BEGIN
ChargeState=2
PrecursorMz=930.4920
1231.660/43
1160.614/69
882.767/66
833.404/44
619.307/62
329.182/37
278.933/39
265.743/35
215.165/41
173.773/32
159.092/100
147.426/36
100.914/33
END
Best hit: ASLGASAAATLLDVSSAAQR (fairly confident, 90%)
Calculated monoisotopic mass: 1858.9749 Da
Error: -2.9 ppm
Matched intensity: 40%
Bonds covered: 5 of 19
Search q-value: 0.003
Observed mass: 1858.969 Da
Fragment assignments: 329.182 = b4 | 619.307 = y6 | 833.404 = y8 | 1160.614 = y11 | 1231.660 = y12

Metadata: Proteins were proteolysed with trypsin. The data come from Orbitrap Fusion. These are deconvoluted peaks, so an ion of higher charge, the precursor included, can appear at its 1+ m/z.